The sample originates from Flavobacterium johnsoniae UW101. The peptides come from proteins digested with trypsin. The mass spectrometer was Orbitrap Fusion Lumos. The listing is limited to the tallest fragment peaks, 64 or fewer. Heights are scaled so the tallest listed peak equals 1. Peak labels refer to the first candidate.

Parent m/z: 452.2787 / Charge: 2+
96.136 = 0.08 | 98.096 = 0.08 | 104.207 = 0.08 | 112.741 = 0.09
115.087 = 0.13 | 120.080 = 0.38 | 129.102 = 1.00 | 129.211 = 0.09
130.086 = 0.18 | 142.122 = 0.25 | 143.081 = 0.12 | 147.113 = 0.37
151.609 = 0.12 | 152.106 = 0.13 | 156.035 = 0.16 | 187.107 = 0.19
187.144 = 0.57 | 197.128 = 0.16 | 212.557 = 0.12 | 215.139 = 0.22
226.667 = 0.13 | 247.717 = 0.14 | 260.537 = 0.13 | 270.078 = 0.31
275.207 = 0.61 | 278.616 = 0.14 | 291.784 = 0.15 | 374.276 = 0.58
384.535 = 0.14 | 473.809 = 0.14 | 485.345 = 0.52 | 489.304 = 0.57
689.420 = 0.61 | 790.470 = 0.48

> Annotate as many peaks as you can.
147.113 y1+; 275.207 y2+; 374.276 y3+; 489.304 y4+; 689.420 y6+; 790.470 y7+; 215.139 b2+; 129.102 y1-H2O+; 130.086 y1-NH3+; 197.128 b2-H2O+; 187.144 a2+

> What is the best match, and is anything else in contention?
LTSLDVKK - 0.99